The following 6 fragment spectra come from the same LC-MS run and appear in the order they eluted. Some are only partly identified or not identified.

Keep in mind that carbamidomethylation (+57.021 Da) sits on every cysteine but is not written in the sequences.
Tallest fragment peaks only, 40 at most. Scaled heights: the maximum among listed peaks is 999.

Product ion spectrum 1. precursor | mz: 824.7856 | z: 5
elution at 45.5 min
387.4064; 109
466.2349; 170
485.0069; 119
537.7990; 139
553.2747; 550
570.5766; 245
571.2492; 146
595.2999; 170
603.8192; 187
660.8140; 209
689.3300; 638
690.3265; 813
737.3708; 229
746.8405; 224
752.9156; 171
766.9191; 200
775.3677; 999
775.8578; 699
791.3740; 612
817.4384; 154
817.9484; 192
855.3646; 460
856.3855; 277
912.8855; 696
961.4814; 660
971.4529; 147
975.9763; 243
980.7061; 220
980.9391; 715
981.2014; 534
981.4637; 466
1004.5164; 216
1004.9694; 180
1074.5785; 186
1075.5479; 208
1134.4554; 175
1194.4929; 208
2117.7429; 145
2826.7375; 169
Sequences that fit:
  TVLGNDGHREVVKEVVTSDDGSDCGDGMDLGLTHSFSGR picked at isotope +1 | fairly confident
Bond coverage: 14 of 38
Peak identities:
466.2349: y4
553.2747: y5
570.5766: y16³⁺
595.2999: y11²⁺
660.8140: y12²⁺
689.3300: y13²⁺
690.3265: y6
746.8405: y14²⁺
775.3677: y15²⁺
791.3740: y7
817.4384: b15²⁺
855.3646: y16²⁺
912.8855: y17²⁺
961.4814: y9
1074.5785: y10
1134.4554: y22-H2O²⁺

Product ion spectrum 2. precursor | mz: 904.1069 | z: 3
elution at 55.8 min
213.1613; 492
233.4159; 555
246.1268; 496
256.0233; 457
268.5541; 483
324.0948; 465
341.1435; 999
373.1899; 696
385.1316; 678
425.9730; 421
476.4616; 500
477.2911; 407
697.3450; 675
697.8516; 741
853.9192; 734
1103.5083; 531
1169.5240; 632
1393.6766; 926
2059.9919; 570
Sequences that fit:
  LVCLTLATDDVDPEGNESVWYKGK picked at isotope +1 | tentative
Peak identities:
213.1613: b2
373.1899: b3
697.3450: y12²⁺
697.8516: y12²⁺+i
1103.5083: y20-H2O²⁺
1393.6766: y12

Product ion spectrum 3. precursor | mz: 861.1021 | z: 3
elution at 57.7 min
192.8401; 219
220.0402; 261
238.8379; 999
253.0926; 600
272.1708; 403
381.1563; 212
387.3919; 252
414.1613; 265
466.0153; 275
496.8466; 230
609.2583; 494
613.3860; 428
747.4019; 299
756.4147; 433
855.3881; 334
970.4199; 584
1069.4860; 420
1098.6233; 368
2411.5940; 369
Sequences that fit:
  DHGDLAFVDVPNDSPFQIVKNPR picked at isotope +1 | fairly confident
Bond coverage: 8 of 22
From protein: Arginase-1 (Arg1, P07824)
Peak identities:
253.0926: b2
272.1708: y2
414.1613: PNDS internal
609.2583: b6
613.3860: y5
747.4019: y13-H2O²⁺
756.4147: y13²⁺
855.3881: b8
970.4199: b9
1069.4860: b10
1098.6233: y9

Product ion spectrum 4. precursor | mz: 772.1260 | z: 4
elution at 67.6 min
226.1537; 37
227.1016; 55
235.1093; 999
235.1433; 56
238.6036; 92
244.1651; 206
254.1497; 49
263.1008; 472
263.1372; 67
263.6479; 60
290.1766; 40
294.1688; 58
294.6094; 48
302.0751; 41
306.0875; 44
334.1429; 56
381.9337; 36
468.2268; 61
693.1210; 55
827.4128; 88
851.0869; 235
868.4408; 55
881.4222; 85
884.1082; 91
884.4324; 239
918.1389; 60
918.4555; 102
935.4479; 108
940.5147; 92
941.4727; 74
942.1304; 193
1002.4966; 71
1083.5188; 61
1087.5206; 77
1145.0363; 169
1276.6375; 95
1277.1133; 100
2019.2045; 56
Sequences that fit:
  DFATVYVDAVKDSGRDYVSQFESSTLGK picked at isotope +1 | fairly confident
Bond coverage: 9 of 27
From protein: Apolipoprotein A-I (Apoa1, P04639)
Peak identities:
235.1093: a2
235.1433: VY-CO internal
263.1008: b2
263.1372: VY internal
334.1429: b3
851.0869: y23³⁺
868.4408: y8
884.1082: y24³⁺
941.4727: y26³⁺
1002.4966: y18²⁺
1083.5188: y10
1087.5206: y20²⁺
1145.0363: y21²⁺

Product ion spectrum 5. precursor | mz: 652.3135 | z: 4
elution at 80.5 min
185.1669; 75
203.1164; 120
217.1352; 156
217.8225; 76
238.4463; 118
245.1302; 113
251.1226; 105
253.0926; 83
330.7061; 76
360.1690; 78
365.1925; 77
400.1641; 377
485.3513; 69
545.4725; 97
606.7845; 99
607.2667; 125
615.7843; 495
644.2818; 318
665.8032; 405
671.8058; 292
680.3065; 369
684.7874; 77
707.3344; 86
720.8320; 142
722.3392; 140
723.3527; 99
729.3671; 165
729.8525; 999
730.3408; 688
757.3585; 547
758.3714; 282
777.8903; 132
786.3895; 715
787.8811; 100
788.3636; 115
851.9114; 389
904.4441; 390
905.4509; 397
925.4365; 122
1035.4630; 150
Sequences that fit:
  FDHPFIFMIVESETQSPLFVGK plus a calcium ion in place of two protons (+37.947 Da), site not determined | tentative
Peak identities:
217.1352: PF-CO internal
245.1302: PF internal
253.0926: DH internal
330.7061: y6²⁺
400.1641: b3
606.7845: y11-H2O²⁺
607.2667: y11-NH3²⁺
615.7843: y11²⁺
644.2818: b5
671.8058: y12-NH3²⁺
680.3065: y12²⁺
720.8320: y13-H2O²⁺
723.3527: b12-H2O²⁺
729.3671: a6
729.8525: y13²⁺
757.3585: b6
786.3895: y14²⁺
851.9114: y15²⁺
904.4441: b7
905.4509: b7+i
925.4365: y16²⁺
1035.4630: b8

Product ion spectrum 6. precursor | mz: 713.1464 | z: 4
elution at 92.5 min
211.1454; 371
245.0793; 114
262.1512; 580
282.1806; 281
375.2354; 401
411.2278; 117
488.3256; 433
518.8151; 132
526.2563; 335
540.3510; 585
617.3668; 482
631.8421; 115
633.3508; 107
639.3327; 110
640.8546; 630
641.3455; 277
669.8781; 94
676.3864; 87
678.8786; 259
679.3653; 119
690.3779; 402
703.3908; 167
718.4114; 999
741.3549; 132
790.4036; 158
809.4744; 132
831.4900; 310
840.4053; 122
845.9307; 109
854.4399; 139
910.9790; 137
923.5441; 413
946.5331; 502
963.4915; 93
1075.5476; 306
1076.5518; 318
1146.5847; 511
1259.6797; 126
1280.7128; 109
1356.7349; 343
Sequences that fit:
  LAQKVPTANLEDVLPLAEDLTEILSR picked at isotope +1 | confident
Bond coverage: 17 of 25
From protein: Vitamin D-binding protein (Gc, P04276)
Peak identities:
211.1454: LP internal
245.0793: ED internal
262.1512: y2
282.1806: PLA internal
375.2354: y3
488.3256: y4
518.8151: b10²⁺
540.3510: b5
617.3668: y5
631.8421: b12-H2O²⁺
639.3327: PLAEDL internal
640.8546: b12²⁺
669.8781: y12-H2O²⁺
678.8786: y12²⁺
690.3779: b13²⁺
718.4114: y6
809.4744: b8
831.4900: y7
923.5441: b9
946.5331: y8
1075.5476: y9
1076.5518: y9+i
1146.5847: y10
1259.6797: y11
1356.7349: y12

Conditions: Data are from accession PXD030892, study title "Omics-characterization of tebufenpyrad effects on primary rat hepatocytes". Sample source (organism): Rattus norvegicus. The study examines how the pesticide and mitochondrial complex I inhibitor tebufenpyrad affects liver cells using proteomics. Primary rat hepatocytes were exposed for 24 hours to tebufenpyrad or a DMSO solvent control in triplicate, and both cell lysates and culture media (secretome) were analysed. Conditions of this sample: treatment: vehicle (DMSO); dose: 0 µM (1% DMSO); time: 24 h. The proteins had been digested by trypsin. Spectrometer: Q Exactive.